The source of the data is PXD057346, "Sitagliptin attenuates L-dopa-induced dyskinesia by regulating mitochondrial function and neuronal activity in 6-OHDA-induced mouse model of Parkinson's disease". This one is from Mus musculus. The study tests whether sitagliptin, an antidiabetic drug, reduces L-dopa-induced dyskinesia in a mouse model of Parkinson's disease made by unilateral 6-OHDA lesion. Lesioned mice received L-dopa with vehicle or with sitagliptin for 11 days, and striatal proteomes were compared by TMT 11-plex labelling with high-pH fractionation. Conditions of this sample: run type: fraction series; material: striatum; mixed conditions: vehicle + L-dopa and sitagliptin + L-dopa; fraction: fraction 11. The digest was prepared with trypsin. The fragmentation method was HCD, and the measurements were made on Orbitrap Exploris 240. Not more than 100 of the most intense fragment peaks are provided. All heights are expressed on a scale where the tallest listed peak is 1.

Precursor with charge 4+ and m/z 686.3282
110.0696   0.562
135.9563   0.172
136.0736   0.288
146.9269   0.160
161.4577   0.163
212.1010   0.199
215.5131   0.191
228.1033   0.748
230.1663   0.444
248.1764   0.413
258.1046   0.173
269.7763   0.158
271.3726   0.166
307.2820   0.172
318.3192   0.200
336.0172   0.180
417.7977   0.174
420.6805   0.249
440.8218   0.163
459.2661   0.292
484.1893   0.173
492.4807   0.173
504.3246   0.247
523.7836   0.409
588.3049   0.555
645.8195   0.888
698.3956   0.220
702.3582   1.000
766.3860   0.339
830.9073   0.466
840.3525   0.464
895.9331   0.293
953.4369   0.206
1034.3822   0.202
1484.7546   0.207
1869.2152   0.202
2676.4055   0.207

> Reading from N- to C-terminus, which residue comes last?
That is lysine (K).

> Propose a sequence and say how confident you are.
{"M[Oxidation]QAHIQDLEEQLDEEEGARQK[TMT6plex]": "98%"}

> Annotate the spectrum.
y2 at 504.3246, y6++ at 459.2661, y7++ at 523.7836, y8++ at 588.3049, y9++ at 645.8195, y10++ at 702.3582, y11++ at 766.3860, y12++ at 830.9073, b4 at 484.1893, b7 at 840.3525, b7++ at 420.6805, b8 at 953.4369, b2-CH4SO at 212.1010, internal EQ at 258.1046, immonium H at 110.0696, whole tag at 230.1663